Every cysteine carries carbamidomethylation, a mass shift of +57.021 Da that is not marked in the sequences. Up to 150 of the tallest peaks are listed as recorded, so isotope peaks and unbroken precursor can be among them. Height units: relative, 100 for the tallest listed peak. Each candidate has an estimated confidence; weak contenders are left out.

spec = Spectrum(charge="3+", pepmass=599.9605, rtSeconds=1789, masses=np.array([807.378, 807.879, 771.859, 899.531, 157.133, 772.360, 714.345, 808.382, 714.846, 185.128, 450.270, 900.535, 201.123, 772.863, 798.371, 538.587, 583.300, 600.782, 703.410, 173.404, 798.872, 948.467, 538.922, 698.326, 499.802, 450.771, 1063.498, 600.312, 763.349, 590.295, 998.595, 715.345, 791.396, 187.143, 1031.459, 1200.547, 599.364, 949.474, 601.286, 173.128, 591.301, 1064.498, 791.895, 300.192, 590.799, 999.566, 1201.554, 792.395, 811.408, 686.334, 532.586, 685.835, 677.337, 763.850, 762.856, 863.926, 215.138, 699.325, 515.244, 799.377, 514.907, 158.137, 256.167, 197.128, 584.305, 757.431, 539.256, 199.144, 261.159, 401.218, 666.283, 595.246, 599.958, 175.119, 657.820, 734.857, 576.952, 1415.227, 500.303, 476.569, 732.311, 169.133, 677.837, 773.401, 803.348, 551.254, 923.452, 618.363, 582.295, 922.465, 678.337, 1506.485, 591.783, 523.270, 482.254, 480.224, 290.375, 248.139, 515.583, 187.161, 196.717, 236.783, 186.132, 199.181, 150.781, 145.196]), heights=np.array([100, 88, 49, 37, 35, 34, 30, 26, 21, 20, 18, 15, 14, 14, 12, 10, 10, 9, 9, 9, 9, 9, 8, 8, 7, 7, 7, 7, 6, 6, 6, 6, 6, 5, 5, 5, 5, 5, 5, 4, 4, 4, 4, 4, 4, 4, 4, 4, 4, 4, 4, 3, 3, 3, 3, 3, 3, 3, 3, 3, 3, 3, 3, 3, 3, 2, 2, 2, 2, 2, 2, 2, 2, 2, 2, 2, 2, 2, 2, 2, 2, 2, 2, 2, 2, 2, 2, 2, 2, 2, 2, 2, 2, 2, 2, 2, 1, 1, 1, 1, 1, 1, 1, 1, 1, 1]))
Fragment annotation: 175.119 (y1 +R) | 583.300 (y5) | 698.326 (y6 +D) | 811.408 (y7 +I) | 948.467 (y8 +H) | 1063.498 (y9 +D) | 1200.547 (y10 +H) | 685.835 (y12^2+ +GI) | 714.345 (y13^2+ +G) | 771.859 (y14^2+ +N[Deamidated]) | 514.907 (y14^3+) | 807.378 (y15^2+ +A) | 538.587 (y15^3+) | 863.926 (y16^2+ +L) | 185.128 (b2 +AL) | 256.167 (b3 +A) | 591.783 (y10-18^2+) | 762.856 (y14-18^2+) | 763.349 (y14-17^2+) | 798.371 (y15-18^2+) | 157.133 (a2) | 599.958 (p^3+) | 158.137 (a2 iso1) | 186.132 (b2 iso1) | 515.244 (y14^3+ iso1) | 538.922 (y15^3+ iso1) | 539.256 (y15^3+ iso2) | 584.305 (y5 iso1) | 686.334 (y12^2+ iso1) | 699.325 (y6 iso1) | 714.846 (y13^2+ iso1) | 715.345 (y13^2+ iso2) | 763.850 (y14-17^2+ iso1) | 772.360 (y14^2+ iso1) | 772.863 (y14^2+ iso2) | 798.872 (y15-18^2+ iso1) | 799.377 (y15-18^2+ iso2) | 807.879 (y15^2+ iso1) | 808.382 (y15^2+ iso2) | 949.474 (y8 iso1) | 1064.498 (y9 iso1) | 1201.554 (y10 iso1)
Proposed sequence: ALAN[Deamidated]GGIHDHIDGGFFR, 99%
Mods: deamidation on N4 | Elemental formula: C80H116N24O24 | Theoretical neutral mass: 1796.8594 Da | Precursor mass error: +0.1 ppm | Share of listed intensity explained: 67% | Backbone bonds with an ion: 12 of 16 | Precursor neutral mass: 1796.860 Da | Stretches of unproven order: G6-I7, G13-F16

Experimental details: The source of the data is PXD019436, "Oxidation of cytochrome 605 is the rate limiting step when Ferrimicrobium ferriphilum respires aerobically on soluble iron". Species: Ferrimicrobium acidiphilum DSM 19497. Experimental condition: strain: DSM 19497; material: cells. The digestion used trypsin. Fragmentation: HCD; instrument: Orbitrap Fusion.